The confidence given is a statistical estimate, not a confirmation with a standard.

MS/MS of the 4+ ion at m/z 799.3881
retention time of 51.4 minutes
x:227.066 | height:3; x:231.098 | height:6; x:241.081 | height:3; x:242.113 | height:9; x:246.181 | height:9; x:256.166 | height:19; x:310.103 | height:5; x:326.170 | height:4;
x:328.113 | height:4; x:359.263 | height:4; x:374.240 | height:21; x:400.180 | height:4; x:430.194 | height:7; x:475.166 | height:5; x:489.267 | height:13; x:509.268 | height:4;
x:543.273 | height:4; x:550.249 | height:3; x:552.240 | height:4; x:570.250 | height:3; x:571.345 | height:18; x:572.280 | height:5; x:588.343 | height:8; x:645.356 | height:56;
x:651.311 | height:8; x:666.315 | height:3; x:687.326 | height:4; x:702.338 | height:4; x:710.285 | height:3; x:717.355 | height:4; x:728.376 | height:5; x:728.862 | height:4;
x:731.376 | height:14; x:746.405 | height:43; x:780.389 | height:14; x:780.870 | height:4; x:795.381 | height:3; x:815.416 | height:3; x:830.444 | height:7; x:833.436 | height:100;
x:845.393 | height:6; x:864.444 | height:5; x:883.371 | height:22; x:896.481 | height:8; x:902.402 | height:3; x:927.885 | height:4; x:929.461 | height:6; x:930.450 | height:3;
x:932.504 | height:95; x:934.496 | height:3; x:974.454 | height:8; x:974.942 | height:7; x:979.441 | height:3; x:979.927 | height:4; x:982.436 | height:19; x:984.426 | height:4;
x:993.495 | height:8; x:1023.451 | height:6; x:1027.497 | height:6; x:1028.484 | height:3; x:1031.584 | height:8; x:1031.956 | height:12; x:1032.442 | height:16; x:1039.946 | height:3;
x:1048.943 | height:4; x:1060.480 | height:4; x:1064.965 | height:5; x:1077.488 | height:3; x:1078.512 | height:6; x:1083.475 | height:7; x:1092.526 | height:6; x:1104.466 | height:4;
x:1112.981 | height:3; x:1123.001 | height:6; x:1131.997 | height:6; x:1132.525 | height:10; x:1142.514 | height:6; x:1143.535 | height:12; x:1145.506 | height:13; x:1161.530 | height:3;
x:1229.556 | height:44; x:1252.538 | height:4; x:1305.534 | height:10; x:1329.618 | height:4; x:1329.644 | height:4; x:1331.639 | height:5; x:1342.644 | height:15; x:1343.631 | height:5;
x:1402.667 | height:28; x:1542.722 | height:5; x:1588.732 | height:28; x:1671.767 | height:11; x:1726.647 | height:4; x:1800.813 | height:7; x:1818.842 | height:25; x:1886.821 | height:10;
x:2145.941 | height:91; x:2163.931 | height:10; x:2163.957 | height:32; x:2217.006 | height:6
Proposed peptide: TSAPNAHKDGVN(-17.03)GVAWTEEDTVVSTGVDGAVK (confidence 55%); else TSAPN(-17.03)AHKDGVNGVAWTEEDTVVSTGVDGAVK (confidence 15%)
Positional isomers that this scan does not fully resolve.
Annotated peaks for the first candidate:
  246.181 y2
  374.240 y4
  489.267 y5
  588.343 y6
  645.356 y7
  746.405 y8
  833.436 y9
  932.504 y10
  1031.584 y11
  1078.512 b11
  1331.639 b14
  666.315 b14(2+)
  1402.667 b15
  1588.732 b16
  845.393 b17(2+)
  1818.842 b18
  974.454 b19(2+)
  1031.956 b20(2+)
  2163.957 b21
  815.416 y9-H2O
  795.381 y16-NH3(2+)
  242.113 b3-H2O
  1671.767 b17-H2O
  1800.813 b18-H2O
  1023.451 b20-NH3(2+)
  2145.941 b21-H2O
  1123.001 b22-H2O(2+)
  231.098 internal TE
  475.166 internal TEED

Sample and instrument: The sample is from Sordaria macrospora. Sample conditions: strain: R19027 (wild type); genotype: wild type; genome: PRJNA391581; material: mycelium; time: 7 days; medium: BMM liquid medium; method: trypsin digestion, pH 8. Digestion protease: trypsin.